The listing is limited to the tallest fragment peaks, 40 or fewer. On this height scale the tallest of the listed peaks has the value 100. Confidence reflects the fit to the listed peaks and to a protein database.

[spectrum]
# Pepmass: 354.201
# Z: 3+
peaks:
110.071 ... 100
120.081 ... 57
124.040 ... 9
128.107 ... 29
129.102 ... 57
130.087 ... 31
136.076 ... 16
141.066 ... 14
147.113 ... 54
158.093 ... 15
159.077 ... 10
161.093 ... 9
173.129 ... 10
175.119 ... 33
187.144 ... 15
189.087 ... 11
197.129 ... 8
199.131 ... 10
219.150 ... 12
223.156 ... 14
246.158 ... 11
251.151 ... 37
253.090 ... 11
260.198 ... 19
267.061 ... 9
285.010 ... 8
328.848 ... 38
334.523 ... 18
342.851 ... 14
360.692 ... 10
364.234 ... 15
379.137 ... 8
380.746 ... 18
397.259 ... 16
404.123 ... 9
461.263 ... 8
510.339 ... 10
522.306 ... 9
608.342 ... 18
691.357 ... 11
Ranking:
* NADHLLHLK (0.99)
Elemental formula: C47H77N15O13; Calculated monoisotopic mass: 1059.5825 Da; Backbone bonds with an ion: 5 of 8; Protein: U3 small nucleolar RNA-associated protein 4 homolog (UTP4, Q969X6); Residues: 378-386; Species: Homo sapiens; Observed mass: 1059.581 Da; Residues whose order the peaks leave open: N1-D3, H4-L5
Fragment assignments:
immonium H: 110.071
y1-H2O: 129.102
y1: 147.113
y1-NH3: 130.087
y2: 260.198
y6²⁺: 380.746
y3: 397.259
int. HLL: 364.234
a2: 158.093
y3²⁺: 199.131
y4: 510.339

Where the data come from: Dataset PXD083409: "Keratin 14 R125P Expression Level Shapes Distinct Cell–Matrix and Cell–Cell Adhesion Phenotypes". In terms of species, the sample is from Homo sapiens. Recorded for this sample: material: integrin adhesion complexes from keratinocytes; time: 72 h culture; extract: DTBP-crosslinked integrin adhesion complex isolation, in-gel trypsin digestion. Cleavage enzyme: trypsin. Analysis was carried out on Q Exactive HF.